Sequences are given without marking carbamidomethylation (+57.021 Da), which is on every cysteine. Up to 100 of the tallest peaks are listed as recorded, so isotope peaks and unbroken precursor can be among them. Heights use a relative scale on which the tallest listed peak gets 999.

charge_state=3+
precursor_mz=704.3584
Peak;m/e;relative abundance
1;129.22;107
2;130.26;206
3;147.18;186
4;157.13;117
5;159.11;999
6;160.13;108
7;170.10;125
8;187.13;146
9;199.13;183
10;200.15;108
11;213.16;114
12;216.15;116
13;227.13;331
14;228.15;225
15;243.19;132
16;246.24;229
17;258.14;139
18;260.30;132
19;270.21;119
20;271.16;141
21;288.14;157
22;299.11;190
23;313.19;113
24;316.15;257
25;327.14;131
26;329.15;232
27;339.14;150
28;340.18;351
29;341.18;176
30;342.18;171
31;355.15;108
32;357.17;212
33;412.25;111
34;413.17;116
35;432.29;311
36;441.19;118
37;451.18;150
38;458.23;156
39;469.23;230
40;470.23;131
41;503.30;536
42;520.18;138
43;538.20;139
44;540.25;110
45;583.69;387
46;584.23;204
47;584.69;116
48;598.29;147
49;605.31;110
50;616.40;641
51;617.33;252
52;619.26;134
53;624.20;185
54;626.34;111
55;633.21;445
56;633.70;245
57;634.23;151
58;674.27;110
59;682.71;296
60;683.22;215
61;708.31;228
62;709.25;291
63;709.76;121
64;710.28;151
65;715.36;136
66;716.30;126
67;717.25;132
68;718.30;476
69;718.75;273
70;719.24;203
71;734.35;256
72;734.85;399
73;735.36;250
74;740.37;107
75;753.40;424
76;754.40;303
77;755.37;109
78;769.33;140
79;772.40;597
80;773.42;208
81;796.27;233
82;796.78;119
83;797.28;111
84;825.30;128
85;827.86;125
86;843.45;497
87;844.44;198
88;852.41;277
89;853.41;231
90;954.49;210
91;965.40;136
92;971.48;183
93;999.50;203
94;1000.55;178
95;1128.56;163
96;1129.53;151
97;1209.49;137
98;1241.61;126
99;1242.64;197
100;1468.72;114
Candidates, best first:
- AAWEWPELEFVHINEIK (firm)
Modified residues: none
Precursor error: +0.5 ppm
Cleavages seen: 12 of 16
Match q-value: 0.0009
From protein: Glyceraldehyde-3-phosphate dehydrogenase (Tery_3274, Q10ZD8)
Measured neutral mass: 2110.053 Da
Order not fixed by the main ion series: A1-W3, P6-E7, N14-E15
Explained peaks: [(147.18, "y1"), (260.30, "y2"), (503.30, "y4"), (616.40, "y5"), (753.40, "y6"), (852.41, "y7"), (999.50, "y8"), (1128.56, "y9"), (1241.61, "y10"), (734.85, "y12 2+"), (329.15, "b3"), (458.23, "b4"), (243.19, "y2-NH3"), (965.40, "b8-H2O"), (159.11, "immonium W"), (617.33, "y5 isotope")]

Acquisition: Organism of origin: Trichodesmium erythraeum IMS101. The protein sample was treated with trypsin for digestion. Which instrument? Orbitrap Fusion. MS2 resolution: low (0.5 m/z tolerance).